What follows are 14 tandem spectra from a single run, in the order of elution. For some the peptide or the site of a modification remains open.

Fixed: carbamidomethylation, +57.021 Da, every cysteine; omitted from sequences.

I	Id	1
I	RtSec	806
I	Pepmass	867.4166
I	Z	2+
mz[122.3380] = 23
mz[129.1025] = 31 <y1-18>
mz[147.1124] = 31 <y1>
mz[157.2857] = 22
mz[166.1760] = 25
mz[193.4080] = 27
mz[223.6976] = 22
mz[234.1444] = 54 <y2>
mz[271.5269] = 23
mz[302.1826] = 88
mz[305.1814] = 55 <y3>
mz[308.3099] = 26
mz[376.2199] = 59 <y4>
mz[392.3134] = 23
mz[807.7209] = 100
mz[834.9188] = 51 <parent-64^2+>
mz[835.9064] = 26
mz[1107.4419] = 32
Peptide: GRNPQTGEEM[Oxidation]QIAASK with an M+1 precursor
P(correct): 85%
PTMs: oxidation on M10; Theoretical neutral mass: 1731.8210 Da; Bond coverage: 4 of 15; Protein match: Uncharacterized protein (PTTT1_LOCUS31731, A0A8J9T6X2)

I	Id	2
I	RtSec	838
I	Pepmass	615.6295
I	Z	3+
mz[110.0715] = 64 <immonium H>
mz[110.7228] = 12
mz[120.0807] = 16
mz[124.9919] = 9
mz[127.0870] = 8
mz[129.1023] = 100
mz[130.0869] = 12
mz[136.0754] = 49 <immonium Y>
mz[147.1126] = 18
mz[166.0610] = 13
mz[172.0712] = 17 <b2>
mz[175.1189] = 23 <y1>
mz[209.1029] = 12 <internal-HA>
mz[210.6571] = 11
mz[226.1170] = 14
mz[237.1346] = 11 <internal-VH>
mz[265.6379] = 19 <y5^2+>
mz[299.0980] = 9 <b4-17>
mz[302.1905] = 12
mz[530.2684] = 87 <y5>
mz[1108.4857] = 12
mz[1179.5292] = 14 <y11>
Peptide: GNSGIVHAGYDDKPGSNR with an M+1 precursor
P(correct): 90%
PTMs: none; Theoretical neutral mass: 1842.8609 Da; Bond coverage: 4 of 17; Protein match: Glycerol-3-phosphate dehydrogenase (PHATRDRAFT_38067, B7G4V0)

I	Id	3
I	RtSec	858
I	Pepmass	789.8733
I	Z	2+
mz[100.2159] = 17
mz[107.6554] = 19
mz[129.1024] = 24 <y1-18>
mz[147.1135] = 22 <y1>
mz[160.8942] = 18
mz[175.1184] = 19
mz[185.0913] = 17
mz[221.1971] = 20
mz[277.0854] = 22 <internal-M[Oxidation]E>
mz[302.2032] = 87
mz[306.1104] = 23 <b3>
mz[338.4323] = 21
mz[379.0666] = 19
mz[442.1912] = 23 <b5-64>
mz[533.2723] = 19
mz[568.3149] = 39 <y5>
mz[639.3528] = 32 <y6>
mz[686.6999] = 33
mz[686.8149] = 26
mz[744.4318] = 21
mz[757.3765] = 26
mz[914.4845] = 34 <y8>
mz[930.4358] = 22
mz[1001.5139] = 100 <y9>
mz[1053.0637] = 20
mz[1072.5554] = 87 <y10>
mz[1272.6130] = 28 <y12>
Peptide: TGM[Oxidation]EAASFQAHQGVK with an M+1 precursor
P(correct): 99%
PTMs: oxidation on M3; Theoretical neutral mass: 1576.7304 Da; Bond coverage: 7 of 14; Protein match: Coronin (PTTT1_LOCUS38419, A0A8J9SC02)

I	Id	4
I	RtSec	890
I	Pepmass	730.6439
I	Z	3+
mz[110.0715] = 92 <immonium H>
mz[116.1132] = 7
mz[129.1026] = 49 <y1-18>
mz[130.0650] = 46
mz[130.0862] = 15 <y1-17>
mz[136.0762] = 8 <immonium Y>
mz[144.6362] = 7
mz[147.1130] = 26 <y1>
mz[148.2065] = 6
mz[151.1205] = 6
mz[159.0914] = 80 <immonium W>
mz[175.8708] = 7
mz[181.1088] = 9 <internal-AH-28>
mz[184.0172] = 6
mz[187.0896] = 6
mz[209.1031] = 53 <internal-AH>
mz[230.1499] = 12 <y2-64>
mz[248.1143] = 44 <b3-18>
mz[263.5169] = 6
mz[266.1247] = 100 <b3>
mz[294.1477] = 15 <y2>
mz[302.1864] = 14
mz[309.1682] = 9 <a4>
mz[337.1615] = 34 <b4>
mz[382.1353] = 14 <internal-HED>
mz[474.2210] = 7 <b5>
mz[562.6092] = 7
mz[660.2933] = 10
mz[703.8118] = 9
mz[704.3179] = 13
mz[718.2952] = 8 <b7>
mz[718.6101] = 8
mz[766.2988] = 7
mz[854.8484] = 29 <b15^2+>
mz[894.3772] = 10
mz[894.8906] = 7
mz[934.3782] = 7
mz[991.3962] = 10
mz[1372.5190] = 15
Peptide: GAHAHEDYPTRDDENWM[Oxidation]K with an M+2 precursor
P(correct): 90%
PTMs: oxidation on M17; Theoretical neutral mass: 2186.9076 Da; Bond coverage: 7 of 17; Protein match: succinate dehydrogenase (PTTT1_LOCUS43282, A0A8J9SUC5)

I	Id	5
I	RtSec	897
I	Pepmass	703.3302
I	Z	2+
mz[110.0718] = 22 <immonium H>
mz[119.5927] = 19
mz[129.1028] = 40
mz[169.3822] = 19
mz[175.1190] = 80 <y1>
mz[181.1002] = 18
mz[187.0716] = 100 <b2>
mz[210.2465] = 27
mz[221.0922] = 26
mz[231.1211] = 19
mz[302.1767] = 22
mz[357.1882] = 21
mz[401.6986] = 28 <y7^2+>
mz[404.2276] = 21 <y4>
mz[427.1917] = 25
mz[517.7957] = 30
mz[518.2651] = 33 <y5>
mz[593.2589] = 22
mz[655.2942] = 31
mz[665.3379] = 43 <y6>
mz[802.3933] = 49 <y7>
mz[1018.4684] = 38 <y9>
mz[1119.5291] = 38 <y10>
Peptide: GEVTSEHFNTAGR with an M+1 precursor
P(correct): 99%
PTMs: none; Theoretical neutral mass: 1403.6430 Da; Bond coverage: 8 of 12; Protein match: Urea transporter (PHATRDRAFT_20424, B7FZW5)

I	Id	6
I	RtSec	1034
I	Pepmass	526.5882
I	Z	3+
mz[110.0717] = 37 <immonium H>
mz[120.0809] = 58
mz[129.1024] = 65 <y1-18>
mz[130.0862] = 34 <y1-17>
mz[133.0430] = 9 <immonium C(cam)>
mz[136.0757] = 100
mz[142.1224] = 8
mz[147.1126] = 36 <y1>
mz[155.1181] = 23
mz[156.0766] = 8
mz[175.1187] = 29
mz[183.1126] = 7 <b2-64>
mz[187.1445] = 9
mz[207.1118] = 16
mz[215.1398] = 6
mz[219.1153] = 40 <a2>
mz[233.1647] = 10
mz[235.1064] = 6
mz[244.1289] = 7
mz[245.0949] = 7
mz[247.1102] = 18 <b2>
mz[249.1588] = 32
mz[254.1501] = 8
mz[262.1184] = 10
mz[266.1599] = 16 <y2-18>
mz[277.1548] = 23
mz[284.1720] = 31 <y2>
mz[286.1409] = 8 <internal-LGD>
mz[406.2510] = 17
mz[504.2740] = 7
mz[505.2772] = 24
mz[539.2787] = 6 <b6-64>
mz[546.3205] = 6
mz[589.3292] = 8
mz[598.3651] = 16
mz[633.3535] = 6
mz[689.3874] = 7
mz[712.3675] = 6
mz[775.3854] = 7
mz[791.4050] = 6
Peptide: M[Oxidation]VLGDACTSQTIHK with an M+1 precursor
P(correct): 60%

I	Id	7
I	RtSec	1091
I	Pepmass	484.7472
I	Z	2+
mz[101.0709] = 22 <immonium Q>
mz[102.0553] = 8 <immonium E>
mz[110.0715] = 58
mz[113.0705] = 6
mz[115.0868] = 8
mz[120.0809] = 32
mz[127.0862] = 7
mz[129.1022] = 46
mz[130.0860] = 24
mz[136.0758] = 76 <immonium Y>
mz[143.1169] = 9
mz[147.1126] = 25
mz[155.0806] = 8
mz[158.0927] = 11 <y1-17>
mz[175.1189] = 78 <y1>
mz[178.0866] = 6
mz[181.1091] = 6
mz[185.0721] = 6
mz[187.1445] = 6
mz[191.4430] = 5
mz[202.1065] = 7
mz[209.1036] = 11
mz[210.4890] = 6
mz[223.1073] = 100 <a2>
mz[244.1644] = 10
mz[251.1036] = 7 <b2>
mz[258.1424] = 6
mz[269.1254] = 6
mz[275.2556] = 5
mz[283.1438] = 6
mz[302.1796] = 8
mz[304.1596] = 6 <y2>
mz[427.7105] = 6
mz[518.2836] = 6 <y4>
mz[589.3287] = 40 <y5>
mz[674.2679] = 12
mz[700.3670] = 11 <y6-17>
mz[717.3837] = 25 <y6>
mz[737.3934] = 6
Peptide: SYQALTER with an M+1 precursor
P(correct): 98%
PTMs: none; Theoretical neutral mass: 966.4771 Da; Bond coverage: 5 of 7; Protein match: Prokaryotic-type class I peptide chain release factors domain-containing protein (PTTT1_LOCUS13388, A0A8J9S5R7)

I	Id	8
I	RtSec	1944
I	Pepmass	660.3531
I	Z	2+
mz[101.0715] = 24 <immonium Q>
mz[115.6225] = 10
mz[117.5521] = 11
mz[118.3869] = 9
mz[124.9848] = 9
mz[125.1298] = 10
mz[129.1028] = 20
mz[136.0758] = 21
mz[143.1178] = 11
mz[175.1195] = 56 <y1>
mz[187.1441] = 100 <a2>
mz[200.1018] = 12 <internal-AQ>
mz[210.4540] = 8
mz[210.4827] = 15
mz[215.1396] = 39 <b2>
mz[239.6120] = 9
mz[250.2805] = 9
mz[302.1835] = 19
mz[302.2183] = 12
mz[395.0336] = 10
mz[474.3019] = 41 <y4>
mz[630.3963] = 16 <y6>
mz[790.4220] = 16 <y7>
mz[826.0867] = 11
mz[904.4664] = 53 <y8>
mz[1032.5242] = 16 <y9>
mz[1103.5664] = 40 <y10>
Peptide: TLAQNCGVSVIR with an M+2 precursor
P(correct): 99%
PTMs: only the fixed ones; Theoretical neutral mass: 1316.6871 Da; Bond coverage: 7 of 11; Protein match: T-complex protein 1 subunit gamma (PHATRDRAFT_21789, B7G4D0)

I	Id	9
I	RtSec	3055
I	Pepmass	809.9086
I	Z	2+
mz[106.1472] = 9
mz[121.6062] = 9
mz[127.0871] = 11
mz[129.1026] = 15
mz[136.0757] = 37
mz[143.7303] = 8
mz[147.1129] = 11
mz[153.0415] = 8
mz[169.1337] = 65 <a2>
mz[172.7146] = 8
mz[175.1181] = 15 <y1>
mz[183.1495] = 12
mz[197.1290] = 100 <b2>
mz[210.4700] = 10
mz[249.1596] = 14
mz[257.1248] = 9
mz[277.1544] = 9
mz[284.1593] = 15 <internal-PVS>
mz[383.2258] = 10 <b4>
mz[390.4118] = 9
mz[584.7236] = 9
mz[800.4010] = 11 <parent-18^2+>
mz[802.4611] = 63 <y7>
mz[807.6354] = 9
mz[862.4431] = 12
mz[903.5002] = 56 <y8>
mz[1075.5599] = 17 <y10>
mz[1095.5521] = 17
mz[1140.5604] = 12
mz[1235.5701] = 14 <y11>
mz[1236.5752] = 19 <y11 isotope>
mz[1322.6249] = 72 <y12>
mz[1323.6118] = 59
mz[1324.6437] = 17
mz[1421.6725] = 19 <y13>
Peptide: VPVSCGDTPGFIVNR with an M+1 precursor
P(correct): 99%
PTMs: only the fixed ones; Theoretical neutral mass: 1616.7981 Da; Bond coverage: 7 of 14; Protein match: 3-hydroxybutyryl-CoA dehydrogenase (PTTT1_LOCUS20315, A0A8J9TBS3)

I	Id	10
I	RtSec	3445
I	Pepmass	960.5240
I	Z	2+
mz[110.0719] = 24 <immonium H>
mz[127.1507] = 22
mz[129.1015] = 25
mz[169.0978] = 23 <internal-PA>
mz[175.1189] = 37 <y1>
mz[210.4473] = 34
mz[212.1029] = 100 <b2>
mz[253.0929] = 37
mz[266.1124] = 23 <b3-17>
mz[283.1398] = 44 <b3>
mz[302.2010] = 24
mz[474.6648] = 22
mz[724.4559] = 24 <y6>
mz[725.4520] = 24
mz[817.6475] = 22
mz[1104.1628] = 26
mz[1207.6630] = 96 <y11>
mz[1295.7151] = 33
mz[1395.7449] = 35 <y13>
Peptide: NPALQTSPTGLDITVVHR with an M+1 precursor
P(correct): 90%
PTMs: none; Theoretical neutral mass: 1918.0272 Da; Bond coverage: 6 of 17; Protein match: PBP domain-containing protein (PTTT1_LOCUS46460, A0A8J9SEY6)

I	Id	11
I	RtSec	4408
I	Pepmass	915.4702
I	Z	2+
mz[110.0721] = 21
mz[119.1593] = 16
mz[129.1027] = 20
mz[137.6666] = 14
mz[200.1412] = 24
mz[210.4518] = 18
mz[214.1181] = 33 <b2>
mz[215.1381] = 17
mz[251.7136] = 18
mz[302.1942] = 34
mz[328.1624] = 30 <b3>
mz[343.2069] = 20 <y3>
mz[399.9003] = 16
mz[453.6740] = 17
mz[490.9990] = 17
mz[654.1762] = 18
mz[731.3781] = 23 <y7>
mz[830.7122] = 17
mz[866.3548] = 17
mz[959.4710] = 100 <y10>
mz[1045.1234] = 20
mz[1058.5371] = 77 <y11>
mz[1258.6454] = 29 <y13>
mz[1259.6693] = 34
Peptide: VNNLESLVGGNPGSFPAR with an M+2 precursor
P(correct): 90%
PTMs: none; Theoretical neutral mass: 1826.9275 Da; Bond coverage: 7 of 17; Protein match: Adenylosuccinate synthetase (PHATRDRAFT_26256, B7FUM7)

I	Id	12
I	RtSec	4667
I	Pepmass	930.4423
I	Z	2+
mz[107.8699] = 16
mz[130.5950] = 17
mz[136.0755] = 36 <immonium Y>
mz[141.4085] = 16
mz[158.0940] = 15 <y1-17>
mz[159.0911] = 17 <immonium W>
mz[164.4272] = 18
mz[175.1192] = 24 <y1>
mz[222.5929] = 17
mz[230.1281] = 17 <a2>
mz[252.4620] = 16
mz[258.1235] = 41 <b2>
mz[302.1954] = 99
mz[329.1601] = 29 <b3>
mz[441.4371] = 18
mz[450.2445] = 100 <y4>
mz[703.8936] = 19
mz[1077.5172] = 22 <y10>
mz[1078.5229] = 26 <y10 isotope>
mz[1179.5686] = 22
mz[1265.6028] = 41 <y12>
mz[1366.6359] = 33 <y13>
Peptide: WAAYTSTANEVVDGAFR with an M+2 precursor
P(correct): 90%
PTMs: none; Theoretical neutral mass: 1856.8693 Da; Bond coverage: 7 of 16; Protein match: 3-hydroxyisobutyryl-CoA hydrolase (PTTT1_LOCUS54192, A0A8J9U0B6)

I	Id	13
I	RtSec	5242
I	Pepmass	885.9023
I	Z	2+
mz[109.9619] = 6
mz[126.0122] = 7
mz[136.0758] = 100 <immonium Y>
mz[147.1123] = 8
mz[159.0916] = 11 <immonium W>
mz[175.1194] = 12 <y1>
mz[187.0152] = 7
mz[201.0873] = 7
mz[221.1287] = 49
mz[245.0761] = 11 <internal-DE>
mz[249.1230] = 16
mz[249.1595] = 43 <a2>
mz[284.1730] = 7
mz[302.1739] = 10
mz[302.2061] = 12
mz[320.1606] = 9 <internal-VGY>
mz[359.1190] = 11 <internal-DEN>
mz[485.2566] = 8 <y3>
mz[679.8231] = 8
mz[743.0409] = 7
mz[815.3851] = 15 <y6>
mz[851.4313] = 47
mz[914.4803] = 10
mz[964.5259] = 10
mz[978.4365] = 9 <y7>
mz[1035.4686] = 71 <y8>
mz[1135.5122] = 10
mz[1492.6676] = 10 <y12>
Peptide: YLDENVGYGSWFYR with an M+2 precursor
P(correct): 90%
PTMs: none; Theoretical neutral mass: 1767.7893 Da; Bond coverage: 6 of 13; Protein match: Uncharacterized protein (PTTT1_LOCUS19524, A0A8J9TKH5)

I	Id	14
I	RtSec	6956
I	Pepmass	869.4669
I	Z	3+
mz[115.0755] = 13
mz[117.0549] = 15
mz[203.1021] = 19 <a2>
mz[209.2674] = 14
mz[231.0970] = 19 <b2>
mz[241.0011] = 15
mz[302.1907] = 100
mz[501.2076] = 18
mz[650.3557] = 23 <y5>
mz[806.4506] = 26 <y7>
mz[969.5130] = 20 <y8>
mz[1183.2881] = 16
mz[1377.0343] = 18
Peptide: TEIDVQKPELLLEQYGVSQLFR with an M+1 precursor
P(correct): 60%

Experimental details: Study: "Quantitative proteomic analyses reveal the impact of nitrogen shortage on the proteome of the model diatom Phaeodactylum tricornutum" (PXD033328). The sample was prepared from Phaeodactylum tricornutum. Sample details: strain: Pt1 CCMP2561; material: cells; time: 7 days. Proteins were proteolysed with trypsin. MS2 spectra: HCD, acquired on Q Exactive HF.